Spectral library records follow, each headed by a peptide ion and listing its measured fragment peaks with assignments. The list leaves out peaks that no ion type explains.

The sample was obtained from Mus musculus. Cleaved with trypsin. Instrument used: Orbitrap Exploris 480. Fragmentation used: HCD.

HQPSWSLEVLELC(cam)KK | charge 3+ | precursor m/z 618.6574
110.07 999 imm(H)
129.10 869 y_1-18
130.09 272 y_1-17
133.04 226 imm(C(cam))
147.11 467 y_1
159.09 362 imm(W)
249.10 212 b_2-17
266.12 563 b_2
275.21 147 y_2
342.20 120 int LEV
435.24 253 y_3
474.24 113 int SWSL
548.32 306 y_4
609.84 134 y_10(2+)
677.37 361 y_5
705.30 306 b_6-18
723.32 273 b_6
790.45 448 y_6
836.41 241 b_7
889.52 284 y_7
948.42 250 b_8-17
965.45 271 b_8
ID confidence: 99%

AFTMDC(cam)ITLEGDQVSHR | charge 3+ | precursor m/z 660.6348
110.07 94 imm(H)
120.08 999 imm(F)
133.04 82 imm(C(cam))
158.09 105 y_1-17
175.12 970 y_1
187.14 97 int IT-28
191.12 696 a_2
205.10 162 int TM-28
215.14 119 int IT
219.11 254 b_2
233.10 116 int TM
276.06 201 int DC(cam)
312.18 72 y_2
315.17 67 int QVS
320.16 105 b_3
348.12 86 int TMD
399.21 215 y_3
407.11 105 int MDC(cam)
498.28 130 y_4
508.15 69 int TMDC(cam)
609.31 83 y_5-17
626.33 270 y_5
741.36 83 y_6
798.38 532 y_7
909.42 73 y_8-18
910.41 65 y_8-17
927.43 481 y_8
1040.51 305 y_9
1141.56 525 y_10
1254.65 83 y_11
ID confidence: 99%

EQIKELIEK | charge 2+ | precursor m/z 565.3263
129.10 999 y_1-18
130.09 358 y_1-17
147.11 521 y_1
240.10 153 b_2-18
258.11 187 b_2
258.15 260 y_2-18
276.16 135 y_2
556.33 144 p-18(2+)
610.32 160 b_5-18
631.37 93 y_5
723.40 115 b_6-18
759.46 184 y_6
872.56 141 y_7
ID confidence: 99%